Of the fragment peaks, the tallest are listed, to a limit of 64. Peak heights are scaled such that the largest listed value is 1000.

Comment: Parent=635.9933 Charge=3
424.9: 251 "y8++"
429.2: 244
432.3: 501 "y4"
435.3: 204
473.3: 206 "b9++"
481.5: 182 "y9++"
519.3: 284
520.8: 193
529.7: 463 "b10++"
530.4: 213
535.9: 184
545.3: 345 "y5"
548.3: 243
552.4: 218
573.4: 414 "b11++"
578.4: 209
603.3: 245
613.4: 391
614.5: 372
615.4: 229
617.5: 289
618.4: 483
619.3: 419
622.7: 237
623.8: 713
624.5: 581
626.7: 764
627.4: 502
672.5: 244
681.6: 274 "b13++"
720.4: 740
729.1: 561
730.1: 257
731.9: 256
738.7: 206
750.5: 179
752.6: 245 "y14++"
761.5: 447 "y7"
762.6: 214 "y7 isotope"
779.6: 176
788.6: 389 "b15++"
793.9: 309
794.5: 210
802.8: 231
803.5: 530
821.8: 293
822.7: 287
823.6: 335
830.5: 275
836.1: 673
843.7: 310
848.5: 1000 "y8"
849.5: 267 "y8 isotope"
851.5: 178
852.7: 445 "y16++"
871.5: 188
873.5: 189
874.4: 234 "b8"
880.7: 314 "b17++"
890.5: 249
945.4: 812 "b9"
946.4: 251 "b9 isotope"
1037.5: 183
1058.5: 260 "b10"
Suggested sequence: SDVTNLDEALSESITIAK 0.99
Precursor mass error: +0.1 ppm
Share of listed intensity explained: 34%
Cleavages seen: 10 of 17
Protein: Small ribosomal subunit protein bS16m (CGI_10023161, K1R9V2)
Organism: Magallana gigas
Precursor neutral mass: 1904.958 Da

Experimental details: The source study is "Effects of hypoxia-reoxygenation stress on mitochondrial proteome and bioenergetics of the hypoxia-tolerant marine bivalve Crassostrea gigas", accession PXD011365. The sample was sourced from Magallana gigas. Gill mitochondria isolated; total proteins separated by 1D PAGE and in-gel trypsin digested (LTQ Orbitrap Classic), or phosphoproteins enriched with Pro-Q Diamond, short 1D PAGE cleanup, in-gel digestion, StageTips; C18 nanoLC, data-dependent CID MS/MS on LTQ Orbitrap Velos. The protein sample was treated with trypsin for digestion. Fragment m/z values are accurate only to about 0.5.